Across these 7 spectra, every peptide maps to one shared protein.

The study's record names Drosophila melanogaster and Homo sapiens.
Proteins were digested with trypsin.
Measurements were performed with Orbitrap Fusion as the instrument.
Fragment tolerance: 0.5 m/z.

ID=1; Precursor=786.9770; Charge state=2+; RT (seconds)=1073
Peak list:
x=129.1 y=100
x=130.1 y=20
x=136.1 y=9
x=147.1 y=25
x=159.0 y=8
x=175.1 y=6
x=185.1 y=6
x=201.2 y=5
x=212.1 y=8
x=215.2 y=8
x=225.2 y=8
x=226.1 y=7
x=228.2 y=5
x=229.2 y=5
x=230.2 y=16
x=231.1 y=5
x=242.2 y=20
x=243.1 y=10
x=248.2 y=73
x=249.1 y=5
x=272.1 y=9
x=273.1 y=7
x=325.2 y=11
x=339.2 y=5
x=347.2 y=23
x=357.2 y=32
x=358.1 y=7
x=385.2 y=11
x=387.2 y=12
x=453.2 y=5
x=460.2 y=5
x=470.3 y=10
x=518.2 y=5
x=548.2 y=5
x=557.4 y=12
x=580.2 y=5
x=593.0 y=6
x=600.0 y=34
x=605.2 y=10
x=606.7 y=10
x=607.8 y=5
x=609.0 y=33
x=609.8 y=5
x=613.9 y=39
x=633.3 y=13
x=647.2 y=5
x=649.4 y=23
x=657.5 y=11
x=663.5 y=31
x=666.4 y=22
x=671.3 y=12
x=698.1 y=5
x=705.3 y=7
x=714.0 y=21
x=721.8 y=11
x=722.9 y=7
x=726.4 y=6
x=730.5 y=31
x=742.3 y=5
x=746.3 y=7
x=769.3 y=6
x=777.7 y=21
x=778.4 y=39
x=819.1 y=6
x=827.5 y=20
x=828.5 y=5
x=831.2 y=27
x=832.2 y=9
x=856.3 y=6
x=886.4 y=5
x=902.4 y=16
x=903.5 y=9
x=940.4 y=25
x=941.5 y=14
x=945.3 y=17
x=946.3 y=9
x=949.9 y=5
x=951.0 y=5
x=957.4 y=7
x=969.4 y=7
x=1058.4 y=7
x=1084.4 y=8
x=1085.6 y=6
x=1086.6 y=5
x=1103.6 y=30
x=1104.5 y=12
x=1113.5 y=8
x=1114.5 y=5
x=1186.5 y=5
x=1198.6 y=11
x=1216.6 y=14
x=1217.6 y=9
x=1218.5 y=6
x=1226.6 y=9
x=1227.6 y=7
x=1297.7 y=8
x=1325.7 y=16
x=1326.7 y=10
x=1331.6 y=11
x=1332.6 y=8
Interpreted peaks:
y1-H2O	129.1
Imm-Y	136.1
y1	147.1
b2-NH3	225.2
y2-H2O	230.2
b2	242.2
y2	248.2
b3-H2O	339.2
y3	347.2
b3	357.2
b3 13C	358.1
b4-NH3	453.2
y4	460.2
b4	470.3
b9^2	557.4
y10-H2O^2	600.0
y10^2	609.0
b10^2	613.9
b5	633.3
y11-H2O^2	657.5
b11^2	663.5
y11^2	666.4
y6	671.3
b12^2	714.0
y12^2	730.5
b6	746.3
y7	827.5
y7 13C	828.5
b7	902.4
b7 13C	903.5
y8	940.4
y8 13C	941.5
y9	1103.6
y9 13C	1104.5
b9	1113.5
b9 13C	1114.5
y10-H2O or a10	1198.6
y10	1216.6
y10 13C	1217.6
b10	1226.6
b10 13C	1227.6
a11	1297.7
b11	1325.7
b11 13C	1326.7
y11	1331.6
y11 13C	1332.6
Ranked matches:
1. LKDLYIRPNIVTK: 99%

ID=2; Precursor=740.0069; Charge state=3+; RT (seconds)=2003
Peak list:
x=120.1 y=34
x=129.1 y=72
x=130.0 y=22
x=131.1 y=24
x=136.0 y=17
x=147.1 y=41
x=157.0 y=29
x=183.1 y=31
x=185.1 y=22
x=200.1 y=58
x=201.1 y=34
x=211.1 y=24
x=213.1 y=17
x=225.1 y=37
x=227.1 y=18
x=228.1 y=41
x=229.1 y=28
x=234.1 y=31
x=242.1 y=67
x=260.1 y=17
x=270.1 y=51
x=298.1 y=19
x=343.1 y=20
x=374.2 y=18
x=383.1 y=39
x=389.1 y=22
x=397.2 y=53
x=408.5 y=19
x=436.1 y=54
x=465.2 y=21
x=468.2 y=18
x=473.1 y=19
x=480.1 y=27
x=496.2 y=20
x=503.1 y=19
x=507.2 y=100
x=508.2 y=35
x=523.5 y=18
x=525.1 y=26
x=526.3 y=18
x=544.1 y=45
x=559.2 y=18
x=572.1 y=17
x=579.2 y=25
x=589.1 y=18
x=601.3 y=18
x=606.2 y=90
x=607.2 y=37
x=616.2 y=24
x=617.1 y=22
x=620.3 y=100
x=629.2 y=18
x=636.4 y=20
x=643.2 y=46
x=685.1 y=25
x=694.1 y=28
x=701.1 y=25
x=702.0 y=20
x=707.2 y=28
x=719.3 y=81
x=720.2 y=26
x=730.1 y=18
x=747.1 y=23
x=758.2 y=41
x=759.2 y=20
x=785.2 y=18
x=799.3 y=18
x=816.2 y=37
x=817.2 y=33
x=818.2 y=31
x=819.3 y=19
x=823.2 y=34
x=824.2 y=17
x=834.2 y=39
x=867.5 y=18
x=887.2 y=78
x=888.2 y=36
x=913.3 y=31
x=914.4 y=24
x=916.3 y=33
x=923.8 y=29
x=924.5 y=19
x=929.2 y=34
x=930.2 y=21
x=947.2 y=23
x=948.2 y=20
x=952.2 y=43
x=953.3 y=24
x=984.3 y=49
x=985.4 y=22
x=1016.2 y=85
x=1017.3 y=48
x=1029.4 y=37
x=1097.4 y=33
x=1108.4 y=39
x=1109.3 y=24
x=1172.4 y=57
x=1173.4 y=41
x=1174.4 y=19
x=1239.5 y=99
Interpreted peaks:
y1-H2O	129.1
Imm-Y	136.0
y1	147.1
a2	200.1
b2	228.1
y2	234.1
b3	343.1
y3	397.2
b4	503.1
b9^2	523.5
y4	544.1
b5	616.2
y11^2	636.4
y5	643.2
b6-NH3	730.1
b6	747.1
y6	758.2
y6 13C	759.2
b7	834.2
y7	887.2
y7 13C	888.2
b8	947.2
y8	1016.2
y8 13C	1017.3
y10	1172.4
y10 13C	1173.4
Ranked matches:
1. NLDC[Carbamidomethyl]IMSIVGVEEDVM[Oxidation]YSK: 99%

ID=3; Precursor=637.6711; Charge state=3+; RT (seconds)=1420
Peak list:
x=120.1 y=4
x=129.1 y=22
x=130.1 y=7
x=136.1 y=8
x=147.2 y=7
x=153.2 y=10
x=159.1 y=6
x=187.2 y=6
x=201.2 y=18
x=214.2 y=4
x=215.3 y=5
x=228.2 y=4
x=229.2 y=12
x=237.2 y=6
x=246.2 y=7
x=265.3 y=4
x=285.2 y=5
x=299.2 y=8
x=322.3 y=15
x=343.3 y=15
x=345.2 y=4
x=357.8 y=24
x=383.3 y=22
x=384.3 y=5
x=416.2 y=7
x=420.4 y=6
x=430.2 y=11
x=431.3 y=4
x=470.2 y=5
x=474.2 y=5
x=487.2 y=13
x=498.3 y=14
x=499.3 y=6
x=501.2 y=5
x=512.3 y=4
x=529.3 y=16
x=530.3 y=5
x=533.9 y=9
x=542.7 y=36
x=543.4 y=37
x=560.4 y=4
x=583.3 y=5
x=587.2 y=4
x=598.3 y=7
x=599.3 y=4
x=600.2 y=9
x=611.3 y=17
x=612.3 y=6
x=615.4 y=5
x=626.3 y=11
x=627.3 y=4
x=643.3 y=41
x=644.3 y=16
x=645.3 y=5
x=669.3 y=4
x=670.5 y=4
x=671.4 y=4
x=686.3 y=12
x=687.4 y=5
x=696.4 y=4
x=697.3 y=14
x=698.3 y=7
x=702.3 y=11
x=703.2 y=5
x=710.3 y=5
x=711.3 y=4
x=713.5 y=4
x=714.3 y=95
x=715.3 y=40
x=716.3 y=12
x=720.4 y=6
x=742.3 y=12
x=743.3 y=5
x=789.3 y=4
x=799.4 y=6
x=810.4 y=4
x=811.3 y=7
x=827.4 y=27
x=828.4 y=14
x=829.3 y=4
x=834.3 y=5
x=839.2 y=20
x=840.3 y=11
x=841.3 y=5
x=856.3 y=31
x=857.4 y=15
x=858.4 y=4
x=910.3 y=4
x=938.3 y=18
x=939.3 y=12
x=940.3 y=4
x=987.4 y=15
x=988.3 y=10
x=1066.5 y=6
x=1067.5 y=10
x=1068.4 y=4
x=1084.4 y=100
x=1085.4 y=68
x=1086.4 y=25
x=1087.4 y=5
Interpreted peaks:
y1-H2O	129.1
y1	147.2
y2-NH3	229.2
y2	246.2
b3	299.2
b6^2	322.3
b7^2	357.8
y3	383.3
y3 13C	384.3
b4	430.2
b4 13C	431.3
y4	498.3
y4 13C	499.3
b5	529.3
b5 13C	530.3
y9-H2O^2	533.9
y9^2	542.7
y5	611.3
y5 13C	612.3
b6	643.3
b6 13C	644.3
a7	686.3
b7-H2O	696.4
b7-NH3	697.3
b7	714.3
b7 13C	715.3
y6	742.3
y6 13C	743.3
b8	827.4
b8 13C	828.4
y7	856.3
y7 13C	857.4
y8	987.4
y8 13C	988.3
y9-H2O	1066.5
y9-NH3	1067.5
y9-NH3 13C	1068.4
y9	1084.4
y9 13C	1085.4
Ranked matches:
1. KVAMVNAIPMNMLDHVK: 99%

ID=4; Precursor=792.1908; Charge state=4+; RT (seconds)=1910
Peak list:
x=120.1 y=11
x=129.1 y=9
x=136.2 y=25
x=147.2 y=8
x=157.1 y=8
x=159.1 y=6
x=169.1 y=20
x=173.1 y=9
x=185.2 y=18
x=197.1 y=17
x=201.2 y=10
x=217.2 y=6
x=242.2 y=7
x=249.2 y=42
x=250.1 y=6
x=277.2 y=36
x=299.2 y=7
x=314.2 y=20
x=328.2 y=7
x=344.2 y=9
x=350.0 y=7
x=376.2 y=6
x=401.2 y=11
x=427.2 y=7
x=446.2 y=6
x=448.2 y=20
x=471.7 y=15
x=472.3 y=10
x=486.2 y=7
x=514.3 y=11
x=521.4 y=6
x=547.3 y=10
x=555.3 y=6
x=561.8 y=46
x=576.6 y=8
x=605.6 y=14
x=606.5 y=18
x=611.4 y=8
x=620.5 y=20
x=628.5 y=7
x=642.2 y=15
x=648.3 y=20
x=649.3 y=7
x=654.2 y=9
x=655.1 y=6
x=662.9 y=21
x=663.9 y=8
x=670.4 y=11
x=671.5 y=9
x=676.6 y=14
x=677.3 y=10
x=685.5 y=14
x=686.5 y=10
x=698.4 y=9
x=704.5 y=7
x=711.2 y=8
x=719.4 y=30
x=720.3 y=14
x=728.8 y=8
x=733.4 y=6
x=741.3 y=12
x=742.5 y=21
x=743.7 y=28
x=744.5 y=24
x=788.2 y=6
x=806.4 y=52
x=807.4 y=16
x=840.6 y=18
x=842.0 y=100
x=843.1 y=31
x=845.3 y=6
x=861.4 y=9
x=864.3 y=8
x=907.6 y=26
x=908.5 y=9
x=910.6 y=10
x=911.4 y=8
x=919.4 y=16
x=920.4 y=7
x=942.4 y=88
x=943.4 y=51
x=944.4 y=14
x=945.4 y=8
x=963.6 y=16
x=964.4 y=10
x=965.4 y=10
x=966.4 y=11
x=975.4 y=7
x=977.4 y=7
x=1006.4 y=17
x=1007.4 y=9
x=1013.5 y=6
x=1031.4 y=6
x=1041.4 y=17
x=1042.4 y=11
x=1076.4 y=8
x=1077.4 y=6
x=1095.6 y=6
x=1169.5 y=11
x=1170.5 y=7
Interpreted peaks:
Imm-F	120.1
y1-H2O	129.1
Imm-Y	136.2
y1	147.2
y2-H2O	242.2
a2	249.2
b2	277.2
y3-NH3	344.2
b3	376.2
y4	448.2
y8^2	471.7
y9^2	521.4
y15^3	561.8
y16^3	605.6
b10^2	620.5
y6	698.4
a6	719.4
b12^2 or b19^3	742.5
b14^2	840.6
y15^2	842.0
y7	845.3
y16^2	907.6
b7	910.6
b7 13C	911.4
y8	942.4
y8 13C	943.4
y18^2	1013.5
y9	1041.4
y9 13C	1042.4
y10	1169.5
y10 13C	1170.5
Ranked matches:
1. LYVDKKYETVIMPVFGIQVPFHISTIK: 99%

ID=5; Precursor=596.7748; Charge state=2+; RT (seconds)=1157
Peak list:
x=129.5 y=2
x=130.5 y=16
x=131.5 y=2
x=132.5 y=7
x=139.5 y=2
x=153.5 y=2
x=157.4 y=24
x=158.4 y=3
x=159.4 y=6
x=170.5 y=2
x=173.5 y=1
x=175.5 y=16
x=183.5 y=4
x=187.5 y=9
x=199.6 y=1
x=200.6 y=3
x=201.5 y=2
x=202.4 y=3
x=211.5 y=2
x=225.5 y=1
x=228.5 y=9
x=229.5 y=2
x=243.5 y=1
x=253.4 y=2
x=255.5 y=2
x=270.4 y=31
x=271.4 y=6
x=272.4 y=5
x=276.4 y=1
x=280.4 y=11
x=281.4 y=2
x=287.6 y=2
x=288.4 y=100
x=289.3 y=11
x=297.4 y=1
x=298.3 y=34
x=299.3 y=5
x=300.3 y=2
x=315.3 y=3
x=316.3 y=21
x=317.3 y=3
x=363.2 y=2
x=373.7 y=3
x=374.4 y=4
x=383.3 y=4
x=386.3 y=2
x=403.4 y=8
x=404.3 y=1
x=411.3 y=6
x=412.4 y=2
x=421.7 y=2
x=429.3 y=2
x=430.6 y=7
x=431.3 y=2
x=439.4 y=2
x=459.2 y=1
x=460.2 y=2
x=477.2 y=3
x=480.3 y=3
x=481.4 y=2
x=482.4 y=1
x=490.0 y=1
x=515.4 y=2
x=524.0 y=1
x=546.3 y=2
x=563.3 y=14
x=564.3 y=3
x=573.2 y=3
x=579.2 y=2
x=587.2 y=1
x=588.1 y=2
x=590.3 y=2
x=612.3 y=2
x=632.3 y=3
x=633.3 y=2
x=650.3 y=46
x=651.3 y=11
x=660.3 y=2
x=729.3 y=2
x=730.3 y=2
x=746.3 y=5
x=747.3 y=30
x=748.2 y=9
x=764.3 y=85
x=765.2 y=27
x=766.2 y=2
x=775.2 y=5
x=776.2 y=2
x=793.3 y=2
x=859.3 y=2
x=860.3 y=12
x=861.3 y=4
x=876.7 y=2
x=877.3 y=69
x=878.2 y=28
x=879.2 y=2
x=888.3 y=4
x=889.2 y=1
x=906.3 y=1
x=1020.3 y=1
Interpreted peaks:
y2-H2O	270.4
y2	288.4
b2-H2O	298.3
b2	316.3
y3	403.4
y3 13C	404.3
b3-H2O	411.3
b3-H2O 13C	412.4
a4	515.4
y4	563.3
y4 13C	564.3
b5-H2O	612.3
y5-H2O	632.3
y5	650.3
y5 13C	651.3
y6-H2O	746.3
y6	764.3
y6 13C	765.2
y7	877.3
y7 13C	878.2
b7-NH3	888.3
b7-NH3 13C	889.2
Ranked matches:
1. EWLNSC[Carbamidomethyl]DIR: 99%

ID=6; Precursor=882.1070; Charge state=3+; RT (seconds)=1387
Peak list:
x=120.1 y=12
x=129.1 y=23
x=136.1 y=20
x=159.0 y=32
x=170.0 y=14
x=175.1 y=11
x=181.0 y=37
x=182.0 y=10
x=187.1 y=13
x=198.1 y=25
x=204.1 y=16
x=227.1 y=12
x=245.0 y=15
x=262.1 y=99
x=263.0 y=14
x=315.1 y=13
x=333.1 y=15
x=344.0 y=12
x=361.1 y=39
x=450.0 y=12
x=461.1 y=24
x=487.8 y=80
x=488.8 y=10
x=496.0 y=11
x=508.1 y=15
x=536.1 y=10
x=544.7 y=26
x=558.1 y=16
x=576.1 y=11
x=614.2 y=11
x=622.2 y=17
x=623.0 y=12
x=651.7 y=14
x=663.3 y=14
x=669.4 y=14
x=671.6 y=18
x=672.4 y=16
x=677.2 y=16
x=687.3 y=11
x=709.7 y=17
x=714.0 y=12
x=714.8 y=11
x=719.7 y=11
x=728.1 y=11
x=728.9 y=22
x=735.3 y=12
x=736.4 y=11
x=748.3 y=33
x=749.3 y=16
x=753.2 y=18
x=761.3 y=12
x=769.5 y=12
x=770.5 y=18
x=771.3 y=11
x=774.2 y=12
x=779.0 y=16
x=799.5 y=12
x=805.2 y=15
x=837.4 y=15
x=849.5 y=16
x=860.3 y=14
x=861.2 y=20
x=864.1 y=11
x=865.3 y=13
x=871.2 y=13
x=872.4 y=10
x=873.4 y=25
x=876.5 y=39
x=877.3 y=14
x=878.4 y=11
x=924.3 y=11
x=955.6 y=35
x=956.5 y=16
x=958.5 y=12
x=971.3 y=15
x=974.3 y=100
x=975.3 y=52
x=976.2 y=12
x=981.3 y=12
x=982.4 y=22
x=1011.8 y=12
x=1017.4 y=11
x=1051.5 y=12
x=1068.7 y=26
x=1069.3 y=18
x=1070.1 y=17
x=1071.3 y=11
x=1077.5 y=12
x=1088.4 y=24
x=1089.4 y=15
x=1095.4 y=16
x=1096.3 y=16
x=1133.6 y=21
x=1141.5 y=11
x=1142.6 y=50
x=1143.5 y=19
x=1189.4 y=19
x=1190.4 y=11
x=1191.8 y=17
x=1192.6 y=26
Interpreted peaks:
Imm-F	120.1
b3^2	181.0
y2	204.1
b2	262.1
y3-H2O	315.1
y3	333.1
b3-NH3	344.0
b3	361.1
y4	461.1
y9^2	487.8
b4	508.1
y5	576.1
b5	622.2
y12^2	651.7
b12^2	671.6
y6	677.2
b6	735.3
y7	748.3
y7 13C	749.3
b14^2	779.0
y16^2	837.4
y8-NH3	860.3
y8	877.3
y18^2	955.6
b8	971.3
y9	974.3
y9 13C	975.3
y10	1088.4
y10 13C	1089.4
b10	1141.5
y21^2	1142.6
Ranked matches:
1. NM[Oxidation]VFNLHVGISNLTNPEATDKEGK: 99%

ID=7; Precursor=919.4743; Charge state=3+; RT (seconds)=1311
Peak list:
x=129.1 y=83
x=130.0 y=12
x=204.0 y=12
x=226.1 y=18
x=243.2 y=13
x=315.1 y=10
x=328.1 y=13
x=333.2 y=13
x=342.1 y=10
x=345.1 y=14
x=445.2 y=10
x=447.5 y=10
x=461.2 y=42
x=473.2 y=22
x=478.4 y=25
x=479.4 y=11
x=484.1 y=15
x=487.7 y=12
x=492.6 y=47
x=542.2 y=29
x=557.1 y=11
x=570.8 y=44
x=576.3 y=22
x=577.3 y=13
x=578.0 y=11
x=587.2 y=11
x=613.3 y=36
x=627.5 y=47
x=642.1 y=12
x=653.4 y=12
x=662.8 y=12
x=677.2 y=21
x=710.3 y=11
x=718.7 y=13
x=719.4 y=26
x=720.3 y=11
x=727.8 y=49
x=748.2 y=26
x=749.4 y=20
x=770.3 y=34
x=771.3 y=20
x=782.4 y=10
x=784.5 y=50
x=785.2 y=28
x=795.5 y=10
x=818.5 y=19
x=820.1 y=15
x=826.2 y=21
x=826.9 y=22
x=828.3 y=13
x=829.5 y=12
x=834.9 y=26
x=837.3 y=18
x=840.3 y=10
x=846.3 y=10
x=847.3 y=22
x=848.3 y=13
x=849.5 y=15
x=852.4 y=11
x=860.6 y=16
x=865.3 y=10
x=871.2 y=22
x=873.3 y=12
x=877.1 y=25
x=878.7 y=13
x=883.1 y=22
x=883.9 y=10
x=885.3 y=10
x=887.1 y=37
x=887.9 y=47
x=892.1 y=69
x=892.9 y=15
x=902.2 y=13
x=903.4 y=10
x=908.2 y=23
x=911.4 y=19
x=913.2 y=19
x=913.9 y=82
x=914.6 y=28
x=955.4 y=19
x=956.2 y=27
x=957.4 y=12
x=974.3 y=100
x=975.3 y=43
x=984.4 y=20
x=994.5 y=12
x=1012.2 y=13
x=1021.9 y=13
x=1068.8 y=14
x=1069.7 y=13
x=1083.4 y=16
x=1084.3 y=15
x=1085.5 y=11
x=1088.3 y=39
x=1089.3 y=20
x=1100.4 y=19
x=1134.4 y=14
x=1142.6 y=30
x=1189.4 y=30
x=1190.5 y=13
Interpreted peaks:
y2	204.0
y3	333.2
y4	461.2
b4	473.2
y9^2	487.7
b8^2	492.6
b9^2	542.2
b10^2	570.8
y5	576.3
b17^3 or b11^2	627.5
y6	677.2
b13^2	727.8
y7	748.2
b14^2	784.5
b15^2	834.9
y16^2	837.3
b7	847.3
b7 13C	848.3
y17^2	887.1
b16^2	892.1
y18^2	955.4
y9	974.3
y9 13C	975.3
b8	984.4
b9	1083.4
y10	1088.3
y10 13C	1089.3
y21^2	1142.6
y11	1189.4
y11 13C	1190.5
Ranked matches:
1. KNMVFNLHVGISNLTNPEATDKEGK: 99%

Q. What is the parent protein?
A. FACT complex subunit spt16 (dre4, Q8IRG6, Drosophila melanogaster).

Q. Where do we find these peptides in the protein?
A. NLDCIMSIVGVEEDVMYSK (35-53), KNMVFNLHVGISNLTNPEATDKEGK (374-398), NMVFNLHVGISNLTNPEATDKEGK (375-398), LYVDKKYETVIMPVFGIQVPFHISTIK (535-561), LKDLYIRPNIVTK (668-680), KVAMVNAIPMNMLDHVK (873-889), EWLNSCDIR (890-898).

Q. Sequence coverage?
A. Covered: 110 of 1083 residues = 10%.